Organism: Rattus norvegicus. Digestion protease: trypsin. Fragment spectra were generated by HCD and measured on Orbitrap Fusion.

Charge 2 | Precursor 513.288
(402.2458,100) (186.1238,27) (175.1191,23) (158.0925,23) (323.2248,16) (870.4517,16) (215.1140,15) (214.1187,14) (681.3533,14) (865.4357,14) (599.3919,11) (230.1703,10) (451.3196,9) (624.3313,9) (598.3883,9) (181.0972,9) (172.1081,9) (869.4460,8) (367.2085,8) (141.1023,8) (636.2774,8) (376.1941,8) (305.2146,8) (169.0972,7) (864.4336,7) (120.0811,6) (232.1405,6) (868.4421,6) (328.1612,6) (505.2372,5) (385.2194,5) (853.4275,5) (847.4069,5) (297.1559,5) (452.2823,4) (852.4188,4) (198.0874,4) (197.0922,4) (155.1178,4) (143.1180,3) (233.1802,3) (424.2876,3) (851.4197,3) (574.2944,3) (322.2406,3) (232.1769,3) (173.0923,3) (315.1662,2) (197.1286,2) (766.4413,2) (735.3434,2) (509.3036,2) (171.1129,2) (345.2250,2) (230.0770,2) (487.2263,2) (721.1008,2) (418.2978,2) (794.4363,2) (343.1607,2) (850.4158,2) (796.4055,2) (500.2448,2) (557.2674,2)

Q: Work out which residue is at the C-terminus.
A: R (arginine).

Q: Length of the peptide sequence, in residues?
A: The peptide is 7 residues long.

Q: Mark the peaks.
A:
* 402.2458 = y4
* 175.1191 = y1
* 158.0925 = y1-NH3
* 215.1140 = y2-NH3
* 681.3533 = b4
* 624.3313 = b3
* 305.2146 = cleaved tag
* 120.0811 = immonium F
* 232.1405 = y2
* 385.2194 = y4-NH3
* 452.2823 = b1
* 143.1180 = int(GI-CO)
* 424.2876 = a1
* 574.2944 = y6
* 766.4413 = a5
* 509.3036 = b2
* 171.1129 = int(GI)
* 345.2250 = y3
* 230.0770 = int(GDG)
* 794.4363 = b5
* 343.1607 = int(GDGI)
* 500.2448 = y5-NH3
* 557.2674 = y6-NH3

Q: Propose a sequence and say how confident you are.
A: (tmtpro)-FGDGIGR
Confidence in the match: almost certain

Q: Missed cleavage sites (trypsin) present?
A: There are none.

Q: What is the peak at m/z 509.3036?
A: The peak at m/z 509.3036 belongs to b2, i.e. the first 2 residues (FG), charge 1+.